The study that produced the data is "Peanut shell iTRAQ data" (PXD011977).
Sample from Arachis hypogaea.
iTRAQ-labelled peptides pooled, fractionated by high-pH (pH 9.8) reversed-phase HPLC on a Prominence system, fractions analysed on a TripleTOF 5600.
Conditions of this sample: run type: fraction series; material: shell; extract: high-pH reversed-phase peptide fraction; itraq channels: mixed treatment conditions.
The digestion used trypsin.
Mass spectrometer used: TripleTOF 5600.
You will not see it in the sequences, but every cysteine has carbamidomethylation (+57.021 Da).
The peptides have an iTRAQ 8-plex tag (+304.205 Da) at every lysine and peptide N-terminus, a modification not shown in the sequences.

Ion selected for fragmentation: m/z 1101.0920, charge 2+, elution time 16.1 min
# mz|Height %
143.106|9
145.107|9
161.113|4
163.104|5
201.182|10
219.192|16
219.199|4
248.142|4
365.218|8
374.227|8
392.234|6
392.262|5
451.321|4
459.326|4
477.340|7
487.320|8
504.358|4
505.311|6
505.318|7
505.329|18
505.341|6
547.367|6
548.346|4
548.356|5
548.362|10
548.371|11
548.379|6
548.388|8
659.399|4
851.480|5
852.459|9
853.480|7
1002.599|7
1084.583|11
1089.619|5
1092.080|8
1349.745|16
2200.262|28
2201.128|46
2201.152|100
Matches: {"SLPYSPYSPQTQPK": "90%"}
Modifications: only the fixed ones; Molecular formula: C87[13C]14H157N23[15N]2O29; Calculated monoisotopic mass: 2200.1989 Da; Precursor mass error: -13.4 ppm; Explained intensity: 18%; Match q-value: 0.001; Observed mass: 2200.169 Da
Peak annotations: 505.329 (b2); 1349.745 (y9); 548.371 (y2); 487.320 (b2-H2O); 1002.599 (y6); 477.340 (a2); 1089.619 (y7); 451.321 (y1); 659.399 (y3-NH3)